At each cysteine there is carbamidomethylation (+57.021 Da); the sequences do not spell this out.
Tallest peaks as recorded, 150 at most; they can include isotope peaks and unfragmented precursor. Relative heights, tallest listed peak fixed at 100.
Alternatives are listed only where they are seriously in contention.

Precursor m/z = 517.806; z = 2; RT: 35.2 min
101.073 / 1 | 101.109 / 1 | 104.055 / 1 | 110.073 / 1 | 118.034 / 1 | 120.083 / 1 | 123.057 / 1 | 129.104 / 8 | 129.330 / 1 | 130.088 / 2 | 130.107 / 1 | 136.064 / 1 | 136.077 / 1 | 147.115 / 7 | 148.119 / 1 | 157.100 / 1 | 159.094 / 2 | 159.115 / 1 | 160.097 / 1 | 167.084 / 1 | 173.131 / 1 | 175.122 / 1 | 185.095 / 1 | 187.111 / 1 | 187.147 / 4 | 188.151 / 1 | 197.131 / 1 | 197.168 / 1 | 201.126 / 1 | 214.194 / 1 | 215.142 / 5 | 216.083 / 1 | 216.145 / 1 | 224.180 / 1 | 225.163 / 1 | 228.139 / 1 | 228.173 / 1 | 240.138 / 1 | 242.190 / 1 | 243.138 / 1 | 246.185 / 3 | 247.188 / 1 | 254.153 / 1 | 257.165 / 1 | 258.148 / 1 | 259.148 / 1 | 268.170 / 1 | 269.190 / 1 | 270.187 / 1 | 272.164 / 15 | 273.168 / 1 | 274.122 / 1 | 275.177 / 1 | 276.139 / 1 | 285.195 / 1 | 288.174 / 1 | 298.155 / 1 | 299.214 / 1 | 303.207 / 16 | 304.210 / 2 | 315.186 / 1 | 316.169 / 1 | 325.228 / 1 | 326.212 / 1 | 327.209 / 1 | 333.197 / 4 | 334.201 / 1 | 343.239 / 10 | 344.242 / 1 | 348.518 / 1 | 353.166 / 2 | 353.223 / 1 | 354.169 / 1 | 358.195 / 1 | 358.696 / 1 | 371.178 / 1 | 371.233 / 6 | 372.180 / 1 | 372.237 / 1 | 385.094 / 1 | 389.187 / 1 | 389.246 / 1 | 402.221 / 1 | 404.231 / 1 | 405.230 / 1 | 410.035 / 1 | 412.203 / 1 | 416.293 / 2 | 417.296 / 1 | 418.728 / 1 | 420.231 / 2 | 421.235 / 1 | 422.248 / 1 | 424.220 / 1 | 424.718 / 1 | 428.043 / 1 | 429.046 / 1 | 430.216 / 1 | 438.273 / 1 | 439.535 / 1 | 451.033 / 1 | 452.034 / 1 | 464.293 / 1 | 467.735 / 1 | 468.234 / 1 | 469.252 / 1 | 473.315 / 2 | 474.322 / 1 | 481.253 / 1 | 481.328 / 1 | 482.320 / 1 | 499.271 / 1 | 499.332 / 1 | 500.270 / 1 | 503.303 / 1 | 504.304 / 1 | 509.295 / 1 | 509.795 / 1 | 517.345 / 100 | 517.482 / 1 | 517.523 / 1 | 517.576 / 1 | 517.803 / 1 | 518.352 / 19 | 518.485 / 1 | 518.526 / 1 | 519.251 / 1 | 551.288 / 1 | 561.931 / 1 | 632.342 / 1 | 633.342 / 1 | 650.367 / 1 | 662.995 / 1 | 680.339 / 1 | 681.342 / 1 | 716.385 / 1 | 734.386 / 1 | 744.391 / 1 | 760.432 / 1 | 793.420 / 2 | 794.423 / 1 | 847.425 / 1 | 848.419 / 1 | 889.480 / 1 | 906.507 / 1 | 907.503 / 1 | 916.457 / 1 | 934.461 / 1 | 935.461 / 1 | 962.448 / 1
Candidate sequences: {"KILEEFQK": "probable"}
Elemental formula: C48H79N11O14
Calculated monoisotopic mass: 1033.5808 Da
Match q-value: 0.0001
From protein: Glycosyltransferase family 4 protein (CNY62_02900, A0A1D2KXV3)
Location: 274-281
Protein's organism: Brochothrix thermosphacta
Order taken from the database: none
Annotated peaks:
ion	m/z
y1	147.115
y2	275.177
y3	422.248
y4	551.288
y5	680.339
y6	793.420
y7	906.507
b2	242.190
b6	760.432
y1-H2O	129.104
y1-NH3	130.088
y2-H2O	257.165
y2-NH3	258.148
y7-NH3	889.480
b2-H2O	224.180
b2-NH3	225.163
a1	101.109
a2	214.194
parent-NH3 2+	509.295
parent 2+	517.803
immonium Q	101.073
immonium F	120.083
y1-H2O iso1	130.107
y1 iso1	148.119
parent-NH3 2+ iso1	509.795
y5 iso1	681.342
y6 iso1	794.423
y7 iso1	907.503

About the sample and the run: Conditions of this sample: material: bacterial cells; medium: meat simulation medium; time: exponential growth phase. Digestion enzyme: trypsin. Note that the data were acquired on Q Exactive HF-X with HCD fragmentation.